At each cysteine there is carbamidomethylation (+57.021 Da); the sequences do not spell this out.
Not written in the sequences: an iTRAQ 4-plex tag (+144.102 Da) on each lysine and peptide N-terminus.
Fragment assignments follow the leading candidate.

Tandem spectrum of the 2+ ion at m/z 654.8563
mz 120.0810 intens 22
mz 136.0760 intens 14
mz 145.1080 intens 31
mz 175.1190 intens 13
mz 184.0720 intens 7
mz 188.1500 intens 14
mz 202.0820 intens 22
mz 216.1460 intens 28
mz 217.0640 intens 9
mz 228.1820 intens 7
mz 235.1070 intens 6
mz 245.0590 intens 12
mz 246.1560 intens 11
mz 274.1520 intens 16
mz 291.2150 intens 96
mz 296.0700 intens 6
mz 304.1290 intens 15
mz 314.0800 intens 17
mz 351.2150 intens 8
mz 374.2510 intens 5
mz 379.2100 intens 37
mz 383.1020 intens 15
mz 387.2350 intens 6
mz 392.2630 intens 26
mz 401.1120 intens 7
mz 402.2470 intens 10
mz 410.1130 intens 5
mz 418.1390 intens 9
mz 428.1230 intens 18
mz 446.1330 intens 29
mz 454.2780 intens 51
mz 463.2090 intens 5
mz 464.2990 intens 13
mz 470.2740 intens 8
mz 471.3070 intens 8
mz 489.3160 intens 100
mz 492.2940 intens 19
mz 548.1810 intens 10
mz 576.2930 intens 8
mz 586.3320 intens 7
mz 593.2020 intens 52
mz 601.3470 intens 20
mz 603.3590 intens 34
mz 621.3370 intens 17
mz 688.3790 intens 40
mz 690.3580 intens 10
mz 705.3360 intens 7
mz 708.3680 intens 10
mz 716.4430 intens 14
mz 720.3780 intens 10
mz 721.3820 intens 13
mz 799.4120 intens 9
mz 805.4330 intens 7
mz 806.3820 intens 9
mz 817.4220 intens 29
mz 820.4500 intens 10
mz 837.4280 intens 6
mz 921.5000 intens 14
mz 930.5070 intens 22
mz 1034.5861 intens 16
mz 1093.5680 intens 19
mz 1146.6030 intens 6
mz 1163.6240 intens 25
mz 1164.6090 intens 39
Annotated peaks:
120.0810 F immonium
136.0760 Y immonium
145.1080 tag ion
188.1500 a1
216.1460 b1
235.1070 int. SF
291.2150 y1
351.2150 a2
379.2100 b2
454.2780 y2
464.2990 a3
492.2940 b3
601.3470 y3
621.3370 b4
688.3790 y4
690.3580 b5-H2O
708.3680 b5
799.4120 y5-H2O
817.4220 y5
837.4280 b6-H2O
930.5070 y6
1093.5680 y7
Assignment: AYLESFYK (high)
Formula: C58[13C]6H93N11[15N]2O16 | Precursor mass error: -1.9 ppm | Protein's organism: Mus musculus | Order not shown by the fragments: none

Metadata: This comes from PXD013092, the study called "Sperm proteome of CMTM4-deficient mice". This sample is of Mus musculus origin. Recorded for this sample: material: sperm; itraq mix: Cmtm4 knockout and wild type. Proteins were subjected to digestion with trypsin. Instrument = Q Exactive.